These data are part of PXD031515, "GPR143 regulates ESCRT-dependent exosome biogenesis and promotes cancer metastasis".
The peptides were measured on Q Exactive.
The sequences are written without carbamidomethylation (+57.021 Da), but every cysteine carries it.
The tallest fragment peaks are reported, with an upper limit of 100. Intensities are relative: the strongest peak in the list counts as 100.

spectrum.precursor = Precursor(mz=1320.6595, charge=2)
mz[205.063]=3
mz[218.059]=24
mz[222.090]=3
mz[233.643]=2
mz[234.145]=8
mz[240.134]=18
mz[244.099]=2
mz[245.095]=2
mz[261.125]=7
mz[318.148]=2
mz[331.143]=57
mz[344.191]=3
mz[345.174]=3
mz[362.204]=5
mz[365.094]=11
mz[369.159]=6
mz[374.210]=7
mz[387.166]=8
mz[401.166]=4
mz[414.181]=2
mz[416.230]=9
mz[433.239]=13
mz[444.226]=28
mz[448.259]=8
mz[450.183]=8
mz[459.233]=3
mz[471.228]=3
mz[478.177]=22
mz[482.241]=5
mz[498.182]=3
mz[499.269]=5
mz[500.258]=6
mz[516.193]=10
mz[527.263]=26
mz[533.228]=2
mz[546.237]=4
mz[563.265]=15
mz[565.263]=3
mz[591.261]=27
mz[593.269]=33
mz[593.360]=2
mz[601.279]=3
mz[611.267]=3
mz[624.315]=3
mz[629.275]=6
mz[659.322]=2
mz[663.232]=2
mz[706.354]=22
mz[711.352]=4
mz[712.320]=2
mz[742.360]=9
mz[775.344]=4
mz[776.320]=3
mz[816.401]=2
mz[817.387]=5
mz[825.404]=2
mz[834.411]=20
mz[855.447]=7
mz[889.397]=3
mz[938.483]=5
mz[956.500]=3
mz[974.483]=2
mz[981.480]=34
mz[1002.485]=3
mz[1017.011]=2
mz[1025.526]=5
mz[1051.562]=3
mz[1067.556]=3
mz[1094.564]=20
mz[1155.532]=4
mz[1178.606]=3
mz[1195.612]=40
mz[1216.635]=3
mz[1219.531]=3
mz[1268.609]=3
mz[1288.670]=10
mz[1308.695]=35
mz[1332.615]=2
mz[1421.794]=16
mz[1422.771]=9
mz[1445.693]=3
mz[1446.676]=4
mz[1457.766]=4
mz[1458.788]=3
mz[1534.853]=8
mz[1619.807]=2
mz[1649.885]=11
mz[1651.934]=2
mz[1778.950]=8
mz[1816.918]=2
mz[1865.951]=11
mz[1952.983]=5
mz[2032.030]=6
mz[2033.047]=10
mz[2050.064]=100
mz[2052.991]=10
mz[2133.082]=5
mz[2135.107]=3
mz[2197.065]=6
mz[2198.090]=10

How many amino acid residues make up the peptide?
Number of residues: 23.

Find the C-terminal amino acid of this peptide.
Lysine (K).

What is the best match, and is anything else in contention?
GCLLM[Oxidation]PSSEDLLLTLFQLCAQSK (confidence 0.99)

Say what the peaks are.
2050.064 = y18; 331.143 = b3; 1195.612 = y10; 1308.695 = y11; 981.480 = y8; 593.269 = y5; 444.226 = b4; 591.261 = b5; 527.263 = b5-64; 218.059 = b2; 706.354 = y6; 834.411 = y7; 1094.564 = y9; 563.265 = a5; 433.239 = y4; 1865.951 = y16; 1649.885 = y14; 2033.047 = y18-18 iso1; 1288.670 = prec-64(2+); 2198.090 = y19 iso1; 516.193 = int. PSSED; 416.230 = a4; 1534.853 = y13; 234.145 = y2; 374.210 = int. LLM[Oxidation]; 261.125 = int. LM[Oxidation]; 2197.065 = y19; 2032.030 = y18-18; 629.275 = int. PSSEDL; 2133.082 = y19-64; 1025.526 = y18(2+); 362.204 = y3; 1952.983 = y17; 817.387 = y7-17; 775.344 = b7; 711.352 = b7-64; 401.166 = int. PSSE; 1446.676 = b13 iso1; 1155.532 = b11-64; 1445.693 = b13; 1268.609 = b12-64; 345.174 = y3-17; 344.191 = y3-18; 624.315 = b6-64; 1219.531 = b11; 1017.011 = y18-17(2+); 1332.615 = b12; 245.095 = int. M[Oxidation]P; 816.401 = y7-18

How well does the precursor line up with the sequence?
The error is +1.3 ppm, given a calculated m/z of 1320.6577.

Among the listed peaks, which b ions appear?
b2, b3, b4, b5, b7, b11, b12 and b13.